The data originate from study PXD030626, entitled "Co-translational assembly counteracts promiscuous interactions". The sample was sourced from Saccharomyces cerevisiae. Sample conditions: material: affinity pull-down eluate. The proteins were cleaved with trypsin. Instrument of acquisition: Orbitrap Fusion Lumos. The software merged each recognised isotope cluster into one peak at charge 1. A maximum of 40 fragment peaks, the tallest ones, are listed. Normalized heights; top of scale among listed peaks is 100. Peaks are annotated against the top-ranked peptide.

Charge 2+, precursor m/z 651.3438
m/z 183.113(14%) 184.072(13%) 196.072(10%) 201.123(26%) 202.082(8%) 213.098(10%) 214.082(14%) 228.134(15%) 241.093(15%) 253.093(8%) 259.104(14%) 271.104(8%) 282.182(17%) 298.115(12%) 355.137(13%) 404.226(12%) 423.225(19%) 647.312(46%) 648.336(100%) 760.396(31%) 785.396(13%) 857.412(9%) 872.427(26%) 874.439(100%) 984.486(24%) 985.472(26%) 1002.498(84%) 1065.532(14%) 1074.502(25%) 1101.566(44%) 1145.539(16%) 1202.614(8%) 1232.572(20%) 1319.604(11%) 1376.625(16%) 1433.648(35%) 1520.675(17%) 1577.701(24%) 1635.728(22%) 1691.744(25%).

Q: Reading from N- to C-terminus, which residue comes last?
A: Arginine, written R.

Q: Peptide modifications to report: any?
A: Modifications to report: none.

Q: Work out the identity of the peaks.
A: y3 +TQR 404.226; y5 +NE 647.312; y6 +L 760.396; y7 +N 874.439; y8 +Q 1002.498; y9 +V 1101.566; y10 +T 1202.614; b2 +VT 201.123; y7-NH3 857.412; y8-H2O 984.486; y8-NH3 985.472; b2-H2O 183.113; b3-H2O 282.182; internal VQ 228.134

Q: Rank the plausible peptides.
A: VTVQNLNETQR
Chance of being right: 99%

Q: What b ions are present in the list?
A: b2.

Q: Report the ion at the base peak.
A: Peak m/z 874.439 -> y7: the last 7 residues (NLNETQR), charge 1+.